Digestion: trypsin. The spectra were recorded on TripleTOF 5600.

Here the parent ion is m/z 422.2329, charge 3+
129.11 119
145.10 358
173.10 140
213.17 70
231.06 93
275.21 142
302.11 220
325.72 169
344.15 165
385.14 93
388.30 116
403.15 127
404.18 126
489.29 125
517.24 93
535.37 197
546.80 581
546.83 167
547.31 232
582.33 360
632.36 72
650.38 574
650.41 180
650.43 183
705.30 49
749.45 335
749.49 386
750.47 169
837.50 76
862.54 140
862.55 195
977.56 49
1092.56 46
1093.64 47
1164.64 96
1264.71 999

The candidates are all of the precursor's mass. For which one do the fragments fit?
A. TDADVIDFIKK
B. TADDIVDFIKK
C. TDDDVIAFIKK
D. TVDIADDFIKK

The answer is B, TADDIVDFIKK. Matched ions (b and y): 9 for A, 12 for B, 4 for C and 5 for D.

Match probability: 0.99
Marked peaks: y(2) = 275.21 | y(3) = 388.30 | y(4) = 535.37 | y(5) = 650.38 | y(6) = 749.45 | y(7) = 862.54 | y(8) = 977.56 | y(8) 2+ = 489.29 | y(9) = 1092.56 | y(9) 2+ = 546.80 | y(10) 2+ = 582.33 | b(4) = 403.15 | y(5)-H2O = 632.36 | b(4)-H2O = 385.14 | internal DD = 231.06 | internal DDI = 344.15